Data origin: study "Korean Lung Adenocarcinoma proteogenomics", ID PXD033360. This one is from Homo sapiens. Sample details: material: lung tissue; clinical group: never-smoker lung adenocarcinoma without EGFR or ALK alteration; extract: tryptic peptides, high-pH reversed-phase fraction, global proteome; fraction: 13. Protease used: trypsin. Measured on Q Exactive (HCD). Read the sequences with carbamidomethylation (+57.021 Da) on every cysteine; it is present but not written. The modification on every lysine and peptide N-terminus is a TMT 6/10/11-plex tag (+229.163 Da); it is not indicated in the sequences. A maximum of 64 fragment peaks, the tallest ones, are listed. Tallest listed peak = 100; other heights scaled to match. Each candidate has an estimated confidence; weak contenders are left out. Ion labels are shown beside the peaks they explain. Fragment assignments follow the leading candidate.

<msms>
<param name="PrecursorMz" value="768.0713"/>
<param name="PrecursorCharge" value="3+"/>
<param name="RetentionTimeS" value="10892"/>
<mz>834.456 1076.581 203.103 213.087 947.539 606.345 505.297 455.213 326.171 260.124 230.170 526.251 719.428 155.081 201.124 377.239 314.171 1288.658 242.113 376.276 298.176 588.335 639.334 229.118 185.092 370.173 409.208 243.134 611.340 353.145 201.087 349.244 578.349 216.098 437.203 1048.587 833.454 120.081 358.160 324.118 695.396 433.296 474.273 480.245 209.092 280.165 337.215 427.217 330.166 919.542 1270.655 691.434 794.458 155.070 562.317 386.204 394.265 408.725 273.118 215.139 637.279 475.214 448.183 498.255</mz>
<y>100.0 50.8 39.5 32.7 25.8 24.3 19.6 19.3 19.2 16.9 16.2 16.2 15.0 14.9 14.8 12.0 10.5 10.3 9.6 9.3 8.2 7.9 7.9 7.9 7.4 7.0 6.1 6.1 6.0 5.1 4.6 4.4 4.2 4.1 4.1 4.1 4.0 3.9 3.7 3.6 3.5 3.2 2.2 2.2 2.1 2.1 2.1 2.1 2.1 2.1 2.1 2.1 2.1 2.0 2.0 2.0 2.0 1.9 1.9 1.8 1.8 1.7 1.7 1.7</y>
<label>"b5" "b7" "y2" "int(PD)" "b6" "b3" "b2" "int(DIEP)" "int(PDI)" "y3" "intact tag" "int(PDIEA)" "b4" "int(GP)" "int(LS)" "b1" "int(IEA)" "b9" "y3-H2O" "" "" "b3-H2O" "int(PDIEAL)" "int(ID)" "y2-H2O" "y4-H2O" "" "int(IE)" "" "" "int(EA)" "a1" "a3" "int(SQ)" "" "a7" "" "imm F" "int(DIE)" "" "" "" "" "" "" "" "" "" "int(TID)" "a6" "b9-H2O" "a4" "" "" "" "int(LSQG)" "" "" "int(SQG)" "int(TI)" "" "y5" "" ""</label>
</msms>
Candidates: {"FQTIDIEPDIEALLSQGPS": "99%"}
Precursor error: -1.0 ppm
Explained intensity: 87%
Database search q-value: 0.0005
Organism: Homo sapiens
Peptide ends: one end was not made by the enzyme